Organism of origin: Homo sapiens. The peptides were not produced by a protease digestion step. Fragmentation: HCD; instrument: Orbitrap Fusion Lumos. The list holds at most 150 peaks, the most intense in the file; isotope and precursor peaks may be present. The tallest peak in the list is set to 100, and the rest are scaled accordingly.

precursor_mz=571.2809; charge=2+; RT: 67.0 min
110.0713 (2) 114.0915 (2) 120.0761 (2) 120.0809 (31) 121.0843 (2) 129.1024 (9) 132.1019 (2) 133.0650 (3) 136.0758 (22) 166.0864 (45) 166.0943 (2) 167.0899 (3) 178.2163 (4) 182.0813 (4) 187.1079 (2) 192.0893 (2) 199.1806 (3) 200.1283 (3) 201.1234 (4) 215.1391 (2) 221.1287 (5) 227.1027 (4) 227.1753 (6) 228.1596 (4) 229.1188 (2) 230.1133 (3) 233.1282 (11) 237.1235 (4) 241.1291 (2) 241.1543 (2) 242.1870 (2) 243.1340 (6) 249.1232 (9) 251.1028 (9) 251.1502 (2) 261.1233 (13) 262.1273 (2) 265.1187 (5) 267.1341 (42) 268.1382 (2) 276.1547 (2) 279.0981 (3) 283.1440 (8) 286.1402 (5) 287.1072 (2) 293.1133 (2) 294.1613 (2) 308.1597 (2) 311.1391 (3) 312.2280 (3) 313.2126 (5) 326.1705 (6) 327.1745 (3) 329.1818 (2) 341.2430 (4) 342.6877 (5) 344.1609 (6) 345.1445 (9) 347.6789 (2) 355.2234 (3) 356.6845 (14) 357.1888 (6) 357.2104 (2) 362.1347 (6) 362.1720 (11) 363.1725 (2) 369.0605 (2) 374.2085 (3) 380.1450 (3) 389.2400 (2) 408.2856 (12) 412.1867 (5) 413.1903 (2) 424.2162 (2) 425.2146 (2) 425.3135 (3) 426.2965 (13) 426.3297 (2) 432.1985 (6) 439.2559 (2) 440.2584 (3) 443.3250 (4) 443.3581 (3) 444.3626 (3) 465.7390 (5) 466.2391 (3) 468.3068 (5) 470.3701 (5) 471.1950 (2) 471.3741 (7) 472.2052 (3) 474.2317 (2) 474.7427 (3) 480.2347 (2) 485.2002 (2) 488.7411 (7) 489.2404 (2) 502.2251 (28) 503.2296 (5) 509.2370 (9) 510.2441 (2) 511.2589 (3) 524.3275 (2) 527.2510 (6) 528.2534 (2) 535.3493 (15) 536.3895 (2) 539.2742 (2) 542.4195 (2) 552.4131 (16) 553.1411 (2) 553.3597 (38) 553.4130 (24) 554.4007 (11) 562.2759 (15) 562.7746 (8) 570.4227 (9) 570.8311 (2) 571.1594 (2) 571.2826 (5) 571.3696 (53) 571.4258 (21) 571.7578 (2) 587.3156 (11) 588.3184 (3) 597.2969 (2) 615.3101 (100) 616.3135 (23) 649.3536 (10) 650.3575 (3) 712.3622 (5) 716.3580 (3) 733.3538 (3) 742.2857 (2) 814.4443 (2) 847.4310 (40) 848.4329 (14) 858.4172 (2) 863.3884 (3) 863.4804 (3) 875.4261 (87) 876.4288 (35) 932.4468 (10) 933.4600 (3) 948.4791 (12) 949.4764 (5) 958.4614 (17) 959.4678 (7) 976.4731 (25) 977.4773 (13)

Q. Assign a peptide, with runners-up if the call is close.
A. TRDELPYTF
Chance of being right: 0.99

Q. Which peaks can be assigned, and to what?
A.
120.0809: immonium F
121.0843: immonium F M+1
136.0758: immonium Y
166.0864: y1
167.0899: y1 M+1
215.1391: int. EL-CO
233.1282: int. PY-CO
237.1235: int. YT-CO
241.1291: b2-NH3
243.1340: int. EL
249.1232: y2-H2O
261.1233: int. PY
262.1273: int. PY M+1
265.1187: int. YT
267.1341: y2
268.1382: y2 M+1
308.1597: b5++
344.1609: int. PYT-H2O
347.6789: b6-H2O++
356.6845: b6++
357.1888: b6++ M+1
362.1720: int. PYT
363.1725: int. PYT M+1
374.2085: int. LPY
412.1867: y3-H2O
413.1903: y3-H2O M+1
474.2317: a4
485.2002: b4-NH3
488.7411: b8++
489.2404: b8++ M+1
502.2251: b4
503.2296: b4 M+1
509.2370: y4-H2O
510.2441: y4-H2O M+1
527.2510: y4
528.2534: y4 M+1
562.2759: prec-H2O++
562.7746: prec-H2O++ M+1
571.2826: prec++
587.3156: a5
588.3184: a5 M+1
597.2969: b5-H2O
615.3101: b5
616.3135: b5 M+1
712.3622: b6
847.4310: a7
848.4329: a7 M+1
875.4261: b7
876.4288: b7 M+1
948.4791: a8
949.4764: a8 M+1
958.4614: b8-H2O
959.4678: b8-H2O M+1
976.4731: b8
977.4773: b8 M+1

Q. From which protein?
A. Nucleolar protein 14 (NOP14, P78316), residues 418 to 426.

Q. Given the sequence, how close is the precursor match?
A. Compared with the calculated m/z (571.2798), the error amounts to +1.8 ppm.